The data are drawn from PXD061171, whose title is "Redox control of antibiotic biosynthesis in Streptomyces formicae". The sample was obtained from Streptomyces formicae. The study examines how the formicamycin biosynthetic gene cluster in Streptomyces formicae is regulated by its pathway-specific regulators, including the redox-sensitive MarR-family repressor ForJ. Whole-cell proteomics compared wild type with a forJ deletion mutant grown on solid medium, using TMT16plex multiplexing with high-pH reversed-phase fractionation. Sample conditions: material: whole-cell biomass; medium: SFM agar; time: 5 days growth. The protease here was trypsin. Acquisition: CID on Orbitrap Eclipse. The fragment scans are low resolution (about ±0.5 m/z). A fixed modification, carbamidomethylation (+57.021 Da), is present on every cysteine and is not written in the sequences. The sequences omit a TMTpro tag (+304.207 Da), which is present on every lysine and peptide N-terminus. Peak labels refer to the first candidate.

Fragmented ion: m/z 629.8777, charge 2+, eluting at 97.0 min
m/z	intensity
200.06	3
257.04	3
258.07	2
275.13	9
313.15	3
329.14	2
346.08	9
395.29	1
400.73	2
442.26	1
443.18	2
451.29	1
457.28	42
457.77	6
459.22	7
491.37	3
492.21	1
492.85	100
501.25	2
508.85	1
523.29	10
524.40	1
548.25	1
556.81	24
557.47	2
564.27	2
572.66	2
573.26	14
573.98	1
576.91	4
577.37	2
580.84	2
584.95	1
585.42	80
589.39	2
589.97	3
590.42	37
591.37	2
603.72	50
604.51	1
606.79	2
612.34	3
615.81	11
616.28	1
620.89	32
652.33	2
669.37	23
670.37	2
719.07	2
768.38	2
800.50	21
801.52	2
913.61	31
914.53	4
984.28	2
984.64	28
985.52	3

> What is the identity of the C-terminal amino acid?
Alanine, i.e. A.

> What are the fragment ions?
b2 at 590.42 | parent-18^2+ at 620.89 | b5 at 913.61 | b6 at 984.64 | y7 or b3-18 at 669.37 | b4 at 800.50 | y3 at 275.13 | y4 at 346.08 | y5 at 459.22 | b5 iso1 at 914.53 | b1 at 491.37 | y3-18 at 257.04 | b6 iso1 at 985.52 | y4-17 at 329.14 | y7-17 at 652.33 | b2 iso1 at 591.37 | b4 iso1 at 801.52 | b1 iso1 at 492.21

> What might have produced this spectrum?
WVPLLAQGA 99%